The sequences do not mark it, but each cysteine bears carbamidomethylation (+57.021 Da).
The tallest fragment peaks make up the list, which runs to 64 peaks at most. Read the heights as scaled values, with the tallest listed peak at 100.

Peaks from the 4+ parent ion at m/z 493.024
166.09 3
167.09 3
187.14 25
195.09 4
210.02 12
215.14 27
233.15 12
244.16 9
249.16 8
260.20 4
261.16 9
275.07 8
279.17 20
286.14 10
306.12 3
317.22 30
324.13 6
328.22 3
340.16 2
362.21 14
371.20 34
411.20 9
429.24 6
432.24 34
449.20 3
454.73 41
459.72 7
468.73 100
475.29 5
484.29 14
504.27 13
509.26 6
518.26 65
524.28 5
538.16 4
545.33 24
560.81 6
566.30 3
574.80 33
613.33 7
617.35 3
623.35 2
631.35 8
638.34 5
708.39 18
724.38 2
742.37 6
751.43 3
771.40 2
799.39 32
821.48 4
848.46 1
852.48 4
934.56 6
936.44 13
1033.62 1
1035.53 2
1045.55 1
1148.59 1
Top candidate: RVDLEEGHVIIYIDGLK
Match probability: 0.50
Runners-up: RVDLEEGHVIIYLDGLK - 0.50
The sequence fits with Ile and with Leu.
Precursor neutral mass: 1968.067 Da
Assigned peaks (first sequence): 167.09 [int GH-CO], 195.09 [int GH], 260.20 [y2], 286.14 [int IDG], 306.12 [int EGH-H2O], 317.22 [y3], 324.13 [int EGH], 371.20 [b3], 432.24 [y4], 449.20 [int YIDG], 459.72 [b8-H2O^2], 468.73 [b8^2], 484.29 [b4], 509.26 [b9-H2O^2], 518.26 [b9^2], 545.33 [y5], 574.80 [b10^2], 613.33 [b5], 631.35 [b11^2], 708.39 [y6], 742.37 [b6], 771.40 [a7], 799.39 [b7], 848.46 [y15-H2O^2], 934.56 [y8], 1033.62 [y9], 1035.53 [b9], 1148.59 [b10]

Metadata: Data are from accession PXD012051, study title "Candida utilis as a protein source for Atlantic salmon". The sample under study is from Salmo salar. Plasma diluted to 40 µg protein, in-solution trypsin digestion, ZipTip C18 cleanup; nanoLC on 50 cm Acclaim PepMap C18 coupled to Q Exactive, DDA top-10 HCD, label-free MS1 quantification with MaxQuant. The sample: material: blood plasma. Peptides were produced with trypsin as the protease. The measurements were made on Q Exactive.